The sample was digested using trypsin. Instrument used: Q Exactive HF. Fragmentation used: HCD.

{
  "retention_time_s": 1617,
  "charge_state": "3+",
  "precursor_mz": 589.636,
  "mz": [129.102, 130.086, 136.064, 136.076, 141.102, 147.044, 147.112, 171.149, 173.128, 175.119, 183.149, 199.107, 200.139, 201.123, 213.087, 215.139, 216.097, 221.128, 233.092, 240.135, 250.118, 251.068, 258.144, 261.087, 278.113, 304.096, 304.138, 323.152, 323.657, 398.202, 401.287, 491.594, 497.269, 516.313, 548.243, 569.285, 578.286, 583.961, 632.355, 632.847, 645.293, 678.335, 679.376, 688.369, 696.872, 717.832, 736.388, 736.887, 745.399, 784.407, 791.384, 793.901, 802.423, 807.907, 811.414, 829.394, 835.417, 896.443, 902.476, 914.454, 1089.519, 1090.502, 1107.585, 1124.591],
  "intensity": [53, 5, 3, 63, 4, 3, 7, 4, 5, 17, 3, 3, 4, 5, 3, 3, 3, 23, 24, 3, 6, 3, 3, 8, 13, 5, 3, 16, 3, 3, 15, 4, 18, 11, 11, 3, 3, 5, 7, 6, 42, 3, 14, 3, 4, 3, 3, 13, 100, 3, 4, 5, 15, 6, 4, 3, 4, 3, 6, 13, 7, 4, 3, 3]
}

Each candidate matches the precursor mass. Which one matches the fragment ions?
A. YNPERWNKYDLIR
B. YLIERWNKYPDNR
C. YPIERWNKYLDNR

The answer is A. Matched b and y ions by option: 10 for A, 2 for B and 2 for C.

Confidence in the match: 0.99
Annotation:
136.08	imm Y
175.12	y1
250.12	a2
261.09	b2-17
278.11	b2
401.29	y3
497.27	y11^3+
516.31	y4
569.29	internal PERW
583.96	prec-17^3+
632.36	y9^2+
679.38	y5
696.87	y10^2+
736.39	y11-18^2+
736.89	y11-17^2+
745.40	y11^2+
793.90	y12-17^2+
802.42	y12^2+
811.41	internal PERWNK
1107.59	y8